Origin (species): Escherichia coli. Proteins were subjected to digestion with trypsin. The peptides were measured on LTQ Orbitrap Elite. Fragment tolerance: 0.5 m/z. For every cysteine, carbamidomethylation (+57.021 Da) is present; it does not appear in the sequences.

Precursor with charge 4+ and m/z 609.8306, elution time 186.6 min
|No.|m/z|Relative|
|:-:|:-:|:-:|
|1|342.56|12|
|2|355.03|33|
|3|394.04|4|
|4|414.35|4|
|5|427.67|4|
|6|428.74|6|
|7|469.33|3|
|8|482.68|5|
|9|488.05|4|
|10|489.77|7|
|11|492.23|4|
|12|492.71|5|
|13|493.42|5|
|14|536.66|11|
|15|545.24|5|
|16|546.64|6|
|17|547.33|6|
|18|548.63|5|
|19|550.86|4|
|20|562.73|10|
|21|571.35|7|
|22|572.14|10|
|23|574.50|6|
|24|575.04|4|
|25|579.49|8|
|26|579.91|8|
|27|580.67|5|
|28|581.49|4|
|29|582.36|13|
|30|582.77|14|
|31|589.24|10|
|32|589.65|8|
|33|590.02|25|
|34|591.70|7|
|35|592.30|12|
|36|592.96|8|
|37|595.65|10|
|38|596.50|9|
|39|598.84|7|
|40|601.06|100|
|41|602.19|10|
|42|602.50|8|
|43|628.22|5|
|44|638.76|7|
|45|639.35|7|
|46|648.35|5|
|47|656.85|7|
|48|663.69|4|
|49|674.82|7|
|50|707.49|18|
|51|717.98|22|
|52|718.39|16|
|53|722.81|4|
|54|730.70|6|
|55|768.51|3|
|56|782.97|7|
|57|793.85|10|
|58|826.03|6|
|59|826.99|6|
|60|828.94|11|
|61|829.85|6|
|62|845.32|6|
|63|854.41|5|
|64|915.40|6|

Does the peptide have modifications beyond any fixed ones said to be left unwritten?
Yes, it is modified: oxidation on M3.

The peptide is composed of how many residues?
Residue count: 24.

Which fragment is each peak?
582.36,y11^2
717.98,y14^2 +SAI
571.35,b5

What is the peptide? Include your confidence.
RPM(+15.99)AVGTGSESAIAEALLAHLGLR
Chance of being right: 0.99
Close rivals: none close